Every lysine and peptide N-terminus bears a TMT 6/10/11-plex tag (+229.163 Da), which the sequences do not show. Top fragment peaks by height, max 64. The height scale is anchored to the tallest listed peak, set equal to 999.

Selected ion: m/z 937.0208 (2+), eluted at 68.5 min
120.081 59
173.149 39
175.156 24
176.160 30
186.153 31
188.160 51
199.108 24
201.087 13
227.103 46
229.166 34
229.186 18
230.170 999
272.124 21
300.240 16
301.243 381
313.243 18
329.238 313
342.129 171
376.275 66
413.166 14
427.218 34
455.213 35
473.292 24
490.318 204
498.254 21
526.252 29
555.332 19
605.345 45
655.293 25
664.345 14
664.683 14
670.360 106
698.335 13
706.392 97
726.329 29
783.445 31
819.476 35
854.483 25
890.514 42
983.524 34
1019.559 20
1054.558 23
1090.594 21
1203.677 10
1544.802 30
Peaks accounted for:
ion	m/z
y1 +K	376.28
y2 +N	490.32
y3 +D	605.35
y4 +T	706.39
y5 +I	819.48
y6 +A	890.51
y7 +E	1019.56
y8 +A	1090.59
y9 +L	1203.68
y12 +PED	1544.80
b1 +V	329.24
b3 +PE	555.33
b4 +D	670.36
b5 +L	783.45
b6 +A	854.48
b7 +E	983.52
b8 +A	1054.56
y2-NH3	473.29
a1	301.24
PE-CO internal	199.11
AE internal	201.09
PE internal	227.10
AEA internal	272.12
PED internal	342.13
PEDL internal	455.21
PEDLA internal	526.25
PEDLAE internal	655.29
intact tag	230.17
Interpretation: VPEDLAEAITDNK (0.99)
Mods: only the fixed ones
Elemental formula: C76[13C]8H139N17[15N]2O28
Mass error: +1.3 ppm
Explained intensity: 86%
Neutral mass: 1872.027 Da
Residues whose order the peaks leave open: P2-E3

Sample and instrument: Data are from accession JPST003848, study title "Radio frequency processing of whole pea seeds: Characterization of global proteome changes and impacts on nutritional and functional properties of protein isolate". Sample: Lathyrus oleraceus subsp. oleraceus. The sample: material: seed protein isolate. The protease used was trypsin. Instrument = Q Exactive; fragmentation = HCD.